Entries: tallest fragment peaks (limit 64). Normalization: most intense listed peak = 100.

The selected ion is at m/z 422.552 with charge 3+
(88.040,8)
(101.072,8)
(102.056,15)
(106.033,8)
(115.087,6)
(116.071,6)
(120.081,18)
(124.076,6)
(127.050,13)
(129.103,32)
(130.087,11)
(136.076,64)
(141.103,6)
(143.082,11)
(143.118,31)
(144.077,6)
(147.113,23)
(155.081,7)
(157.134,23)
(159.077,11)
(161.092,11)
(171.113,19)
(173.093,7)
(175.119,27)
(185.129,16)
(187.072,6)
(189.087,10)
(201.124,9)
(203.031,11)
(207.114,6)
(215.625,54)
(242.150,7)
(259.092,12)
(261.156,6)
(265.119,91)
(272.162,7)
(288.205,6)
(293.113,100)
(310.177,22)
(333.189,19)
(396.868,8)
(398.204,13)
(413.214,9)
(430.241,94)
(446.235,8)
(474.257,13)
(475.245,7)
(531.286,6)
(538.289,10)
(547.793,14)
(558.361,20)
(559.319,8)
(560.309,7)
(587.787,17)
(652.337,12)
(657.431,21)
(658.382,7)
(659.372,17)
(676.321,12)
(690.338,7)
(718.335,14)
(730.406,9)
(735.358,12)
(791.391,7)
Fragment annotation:
175.12  y1 +R
333.19  y3 +GT
430.24  y4 +P
215.63  y4²⁺
531.29  y5 +T
474.26  y8²⁺ +RPY
547.79  y9²⁺ +F
475.25  b3 +(+57.02)-NFR
735.36  b5 +PY
413.21  y4-NH3
207.11  y4-NH3²⁺
718.34  b5-NH3
144.08  a1
120.08  immonium F
136.08  immonium Y
Match: (+57.02)-NFRPYTPGTR
Conf.: 80%
Competing matches: something unlisted, probability 20%

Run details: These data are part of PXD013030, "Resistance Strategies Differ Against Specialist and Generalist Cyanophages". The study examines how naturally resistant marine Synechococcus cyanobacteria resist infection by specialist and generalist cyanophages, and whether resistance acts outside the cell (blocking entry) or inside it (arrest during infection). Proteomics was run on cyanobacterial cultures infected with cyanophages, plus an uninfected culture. Conditions of this sample: organism: Synechococcus; treatment: cyanophage infection. The sample was digested using trypsin. Acquisition: HCD on Q Exactive.